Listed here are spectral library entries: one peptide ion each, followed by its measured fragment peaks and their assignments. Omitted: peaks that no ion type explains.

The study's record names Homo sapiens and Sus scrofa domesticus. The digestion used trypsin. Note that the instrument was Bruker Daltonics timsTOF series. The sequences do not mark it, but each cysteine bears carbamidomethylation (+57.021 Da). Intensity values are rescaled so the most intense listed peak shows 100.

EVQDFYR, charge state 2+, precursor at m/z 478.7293
728.340:100 (y5)
600.280:86 (y4)
485.253:48 (y3)
711.310:36 (y5-NH3)
338.179:13 (y2)
321.154:12 (y2-NH3)
582.263:8 (y4-H2O)
339.168:7 (b3-H2O)
355.670:6 (y5-H2O++)
583.255:6 (y4-NH3)
710.324:3 (y5-H2O)
391.162:3 (internal QDF)
468.226:2 (y3-NH3)
300.640:1 (y4++)
Confidence in the match: 95%

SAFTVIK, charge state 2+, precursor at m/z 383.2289
607.384:100 (y5)
460.314:49 (y4)
330.179:34 (internal FTV-H2O)
359.264:17 (y3)
678.417:10 (y6)
260.193:10 (y2)
348.189:6 (internal FTV)
302.148:6 (internal AFT-H2O)
419.227:5 (internal AFTV)
589.367:4 (y5-H2O)
601.332:3 (b6-H2O)
320.159:3 (internal AFT)
242.185:2 (y2-H2O)
306.146:2 (b3)
Confidence in the match: 98%

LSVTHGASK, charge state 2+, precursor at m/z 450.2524
786.409:100 (y8)
499.264:63 (y5)
600.318:60 (y6)
699.376:40 (y7)
300.658:24 (y6++)
362.203:22 (y4)
768.399:14 (y8-H2O)
201.127:11 (b2)
305.178:8 (y3)
234.143:7 (y2)
367.171:5 (internal THGA)
681.373:5 (y7-H2O)
595.329:4 (b6)
Confidence in the match: 99%